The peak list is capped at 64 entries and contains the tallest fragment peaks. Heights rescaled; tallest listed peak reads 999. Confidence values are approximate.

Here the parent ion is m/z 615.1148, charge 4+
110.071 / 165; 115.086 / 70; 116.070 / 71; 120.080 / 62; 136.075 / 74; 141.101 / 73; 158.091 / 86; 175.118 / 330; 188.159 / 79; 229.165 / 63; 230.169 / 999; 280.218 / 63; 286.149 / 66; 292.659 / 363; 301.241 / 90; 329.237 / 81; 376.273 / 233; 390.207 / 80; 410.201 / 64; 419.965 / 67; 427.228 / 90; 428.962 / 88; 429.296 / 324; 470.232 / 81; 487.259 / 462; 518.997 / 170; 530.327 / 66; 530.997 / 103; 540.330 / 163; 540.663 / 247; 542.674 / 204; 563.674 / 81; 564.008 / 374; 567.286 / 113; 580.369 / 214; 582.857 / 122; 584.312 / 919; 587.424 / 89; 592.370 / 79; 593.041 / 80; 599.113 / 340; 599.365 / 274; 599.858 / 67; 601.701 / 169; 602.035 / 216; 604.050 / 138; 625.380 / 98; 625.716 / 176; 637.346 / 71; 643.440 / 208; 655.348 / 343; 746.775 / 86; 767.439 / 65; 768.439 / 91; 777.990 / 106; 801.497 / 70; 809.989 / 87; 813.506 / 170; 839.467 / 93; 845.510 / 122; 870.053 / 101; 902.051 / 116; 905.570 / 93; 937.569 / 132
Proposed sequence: (tmt)-K(tmt)LK(tmt)LDM(ox)GEALAPPSQR (confident, 99%)
Mods: a TMT 6/10/11-plex tag on the N-terminus, a TMT 6/10/11-plex tag on K1, a TMT 6/10/11-plex tag on K3 and oxidation on M6; Monoisotopic mass: 2456.4394 Da; Share of listed intensity explained: 68%; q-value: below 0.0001; Measured neutral mass: 2456.430 Da
Peak assignments: 158.09 [y1-NH3], 175.12 [y1], 230.17 [whole tag], 286.15 [y2-NH3], 292.66 [y5(2+)], 390.21 [y3], 410.20 [PPSQ internal], 429.30 [b5(3+)], 470.23 [y4-NH3], 487.26 [y4], 540.33 [b8(3+)], 540.66 [b8(3+) isotope], 564.01 [b9(3+)], 567.29 [y5-NH3], 584.31 [y5], 587.42 [b1], 599.11 [parent-CH4SO(4+)], 599.37 [parent-CH4SO(4+) isotope], 601.70 [b10(3+)], 602.04 [b10(3+) isotope], 625.38 [b11(3+)], 625.72 [b11(3+) isotope], 643.44 [b5(2+)], 655.35 [y6], 768.44 [y7], 809.99 [b8(2+)], 839.47 [y8], 845.51 [b9(2+)], 902.05 [b10(2+)], 937.57 [b11(2+)]

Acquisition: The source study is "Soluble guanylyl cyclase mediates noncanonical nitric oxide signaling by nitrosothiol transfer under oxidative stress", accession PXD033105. The study covers Mus musculus and Rattus norvegicus. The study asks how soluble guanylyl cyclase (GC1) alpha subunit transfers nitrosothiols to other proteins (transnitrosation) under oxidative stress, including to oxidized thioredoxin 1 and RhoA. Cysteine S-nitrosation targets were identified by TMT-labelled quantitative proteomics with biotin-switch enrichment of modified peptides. The protease used was trypsin. The peptides were measured on Q Exactive HF.